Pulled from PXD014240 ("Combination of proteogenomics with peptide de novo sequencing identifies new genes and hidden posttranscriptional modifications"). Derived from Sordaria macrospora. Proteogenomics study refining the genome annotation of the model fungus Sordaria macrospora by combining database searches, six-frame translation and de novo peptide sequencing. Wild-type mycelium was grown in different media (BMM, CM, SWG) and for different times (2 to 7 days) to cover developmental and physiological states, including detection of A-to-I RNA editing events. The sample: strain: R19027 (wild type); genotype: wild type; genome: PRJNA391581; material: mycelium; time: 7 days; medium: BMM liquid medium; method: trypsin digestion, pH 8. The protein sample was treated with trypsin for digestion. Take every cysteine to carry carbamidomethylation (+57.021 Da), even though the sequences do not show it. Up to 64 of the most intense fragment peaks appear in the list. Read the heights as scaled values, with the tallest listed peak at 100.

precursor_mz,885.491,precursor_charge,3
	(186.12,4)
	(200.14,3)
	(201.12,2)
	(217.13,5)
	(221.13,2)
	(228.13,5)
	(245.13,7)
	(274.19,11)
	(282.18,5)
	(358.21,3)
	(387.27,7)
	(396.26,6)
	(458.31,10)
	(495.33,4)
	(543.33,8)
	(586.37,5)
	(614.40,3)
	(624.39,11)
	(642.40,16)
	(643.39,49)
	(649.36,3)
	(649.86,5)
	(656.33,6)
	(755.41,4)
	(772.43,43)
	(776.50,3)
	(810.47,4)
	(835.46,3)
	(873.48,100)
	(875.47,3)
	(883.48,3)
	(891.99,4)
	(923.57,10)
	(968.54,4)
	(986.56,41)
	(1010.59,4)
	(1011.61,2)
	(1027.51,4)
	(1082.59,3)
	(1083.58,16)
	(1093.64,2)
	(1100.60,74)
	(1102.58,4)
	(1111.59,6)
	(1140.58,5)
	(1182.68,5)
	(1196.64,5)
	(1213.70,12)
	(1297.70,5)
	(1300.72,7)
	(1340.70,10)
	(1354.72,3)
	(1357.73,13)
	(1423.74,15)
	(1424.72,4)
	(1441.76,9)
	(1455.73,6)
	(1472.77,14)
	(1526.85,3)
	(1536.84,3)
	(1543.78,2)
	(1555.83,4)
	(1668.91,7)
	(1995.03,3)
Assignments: 274.19 y2, 387.27 y3, 458.31 y4, 586.37 y5, 643.39 y6, 772.43 y7, 873.48 y8, 986.56 y9, 1100.60 y10, 1213.70 y11, 1300.72 y12, 1357.73 y13, 1472.77 y14, 245.13 b2, 358.21 b3, 543.33 b5, 642.40 b6, 923.57 b9, 1182.68 b12, 1297.70 b13, 649.36 b13++, 1441.76 b15, 1668.91 b17, 755.41 y7-NH3, 968.54 y9-H2O, 1082.59 y10-H2O, 1083.58 y10-NH3, 1340.70 y13-NH3, 1455.73 y14-NH3, 624.39 b6-H2O, 1093.64 b11-H2O, 1423.74 b15-H2O, 1424.72 b15-NH3, 1536.84 b16-H2O, 1995.03 b20-NH3, 217.13 a2, 186.12 int GK, 200.14 int LN-CO, 201.12 int LS, 228.13 int LN, 282.18 int PAL, 396.26 int PLGK, 495.33 int PLGKV
Best match: FPLGKVPALSTADGSLNLTEGQAIVR
Probability correct: 0.99
Other candidates: none
Theoretical neutral mass: 2653.4439 Da; Explained intensity: 88%; Protein's organism: Sordaria macrospora